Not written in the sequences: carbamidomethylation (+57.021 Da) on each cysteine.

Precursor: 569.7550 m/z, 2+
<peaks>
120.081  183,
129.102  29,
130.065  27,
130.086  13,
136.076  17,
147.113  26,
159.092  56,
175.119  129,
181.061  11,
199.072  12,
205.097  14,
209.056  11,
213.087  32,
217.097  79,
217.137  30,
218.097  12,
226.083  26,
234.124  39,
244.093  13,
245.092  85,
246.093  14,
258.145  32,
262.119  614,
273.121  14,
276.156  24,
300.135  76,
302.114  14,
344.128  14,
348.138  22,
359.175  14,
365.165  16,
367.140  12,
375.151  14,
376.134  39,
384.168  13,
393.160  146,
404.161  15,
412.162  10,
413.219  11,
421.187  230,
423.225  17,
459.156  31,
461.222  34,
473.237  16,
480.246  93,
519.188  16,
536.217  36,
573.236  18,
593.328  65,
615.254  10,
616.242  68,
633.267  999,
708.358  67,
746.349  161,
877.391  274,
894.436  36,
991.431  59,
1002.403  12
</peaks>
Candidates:
  FNMIPDMDR (prob. 99%)
PTMs: none; Formula: C48H75N13O15S2; Error: +0.7 ppm; Explained intensity: 78%; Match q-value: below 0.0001; Precursor neutral mass: 1137.495 Da; Order not shown by the fragments: M7-D8
Matched peaks: y1 at 175.119, y3 at 421.187, y4 at 536.217, y5 at 633.267, y6 at 746.349, y7 at 877.391, y8 at 991.431, b2 at 262.119, b3 at 393.160, y2-NH3 at 273.121, y3-NH3 at 404.161, y4-NH3 at 519.188, y5-H2O at 615.254, y5-NH3 at 616.242, b2-NH3 at 245.092, b3-H2O at 375.151, b3-NH3 at 376.134, a2 at 234.124, a3 at 365.165, int PD at 213.087, int NM-CO at 218.097, int NM at 246.093, int PDM at 344.128, int NMI at 359.175, int PDMD at 459.156, F immonium at 120.081
Probable second peptide in the scan: ENWDIGFEK, 2+, precursor 569.26. Ions: y1 at 147.113, b2 at 244.093, y2 at 276.156, y3 at 423.225, y4 at 480.246, y5 at 593.328, y6 at 708.358, y7 at 894.436

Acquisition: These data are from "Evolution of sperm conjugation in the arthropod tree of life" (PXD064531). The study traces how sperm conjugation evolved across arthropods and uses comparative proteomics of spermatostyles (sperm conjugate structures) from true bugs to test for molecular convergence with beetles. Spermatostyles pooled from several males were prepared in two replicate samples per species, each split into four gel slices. Sample details: organism: Cuerna striata; material: spermatostyles (pooled from several males); extract: SDS-PAGE gel slice, in-gel tryptic digest; fraction: gel slice 3. Digestion was done with trypsin. The mass spectrometer was Orbitrap Fusion Lumos.